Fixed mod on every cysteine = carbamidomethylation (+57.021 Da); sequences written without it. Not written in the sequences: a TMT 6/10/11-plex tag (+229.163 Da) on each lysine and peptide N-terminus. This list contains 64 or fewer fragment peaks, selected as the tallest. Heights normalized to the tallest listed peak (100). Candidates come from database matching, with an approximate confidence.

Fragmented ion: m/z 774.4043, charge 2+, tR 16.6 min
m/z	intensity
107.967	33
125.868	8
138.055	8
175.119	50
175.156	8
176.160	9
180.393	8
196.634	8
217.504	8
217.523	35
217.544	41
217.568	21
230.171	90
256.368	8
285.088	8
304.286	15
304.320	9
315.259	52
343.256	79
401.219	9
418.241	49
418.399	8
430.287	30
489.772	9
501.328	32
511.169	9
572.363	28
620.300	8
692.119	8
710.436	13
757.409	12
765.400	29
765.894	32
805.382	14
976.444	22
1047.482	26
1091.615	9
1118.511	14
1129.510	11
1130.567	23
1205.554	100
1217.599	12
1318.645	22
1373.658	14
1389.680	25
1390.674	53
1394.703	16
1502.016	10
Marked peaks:
ion	m/z
y13	1205.554
cleaved tag	230.171
b1	343.256
a1	315.259
y1	175.119
y4	418.241
b3	501.328
prec-NH3++	765.894
b2	430.287
prec-H2O++	765.400
b4	572.363
y11	1047.482
b10	1130.567
y10	976.444
y8	805.382
y12	1118.511
b11	1217.599
y4-NH3	401.219
Interpretation: ISAAGNSGNESGVR
Confidence in the match: 0.99
Also possible: -
Molecular formula: C59[13C]4H107N20[15N]O24
Intensity explained: 60%
Protein: Interferon-induced helicase C domain-containing protein 1 (Ifih1, A6HLW0)
Location: 152-165
Species: Rattus norvegicus
Precursor neutral mass: 1546.794 Da
Residues whose order the peaks leave open: G5-N6, S7-E10, G12-V13

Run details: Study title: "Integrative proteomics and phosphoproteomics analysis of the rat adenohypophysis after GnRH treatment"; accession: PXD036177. Sample from Rattus norvegicus. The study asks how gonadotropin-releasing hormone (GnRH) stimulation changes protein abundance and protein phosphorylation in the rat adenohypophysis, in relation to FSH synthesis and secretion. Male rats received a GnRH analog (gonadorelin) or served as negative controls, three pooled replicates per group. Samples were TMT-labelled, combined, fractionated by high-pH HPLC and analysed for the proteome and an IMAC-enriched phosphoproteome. Sample conditions: material: adenohypophysis; multiplexed conditions: negative control and GnRH (gonadorelin) treated. Proteins were proteolysed with trypsin. Measured on Q Exactive HF (HCD).